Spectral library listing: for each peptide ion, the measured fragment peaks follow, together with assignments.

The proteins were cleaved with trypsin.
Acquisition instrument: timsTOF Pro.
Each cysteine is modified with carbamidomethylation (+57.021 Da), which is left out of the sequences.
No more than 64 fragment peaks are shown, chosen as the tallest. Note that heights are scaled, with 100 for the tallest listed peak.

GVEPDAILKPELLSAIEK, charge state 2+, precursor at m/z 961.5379
301.18 <26>
350.13 <13>
398.79 <8>
478.37 <12>
480.21 <11> [b5-H2O]
507.25 <24>
559.35 <12>
569.25 <19> [b6]
572.37 <18>
590.25 <7>
625.34 <19>
638.32 <12>
639.38 <14>
655.34 <13>
660.38 <18> [y6]
682.34 <22> [b7]
684.34 <9>
688.90 <13>
690.64 <8>
713.43 <32>
715.62 <7>
731.91 <11> [b14++]
757.40 <14>
773.47 <20> [y7]
795.41 <10> [b8]
818.97 <100> [y15++]
819.96 <41>
836.48 <16>
849.58 <14>
852.51 <9>
875.69 <11>
883.50 <13> [y16++]
883.99 <25>
886.48 <9>
889.00 <14>
891.51 <11>
923.51 <10> [b9]
933.03 <18> [y17++]
937.61 <14>
952.53 <23> [precursor-H2O++]
963.25 <15>
963.44 <21>
964.03 <34>
964.10 <16>
964.12 <10>
964.34 <8>
964.39 <14>
964.56 <13>
964.58 <14>
964.94 <9>
965.61 <11>
966.05 <9>
966.81 <13>
969.79 <9>
999.57 <19> [y9]
1001.54 <11>
1001.57 <21>
1127.66 <30> [y10]
1241.75 <8>
1287.63 <7>
1426.85 <14>
1437.64 <16>
1462.79 <9> [b14]
1480.75 <17>
ID confidence: secure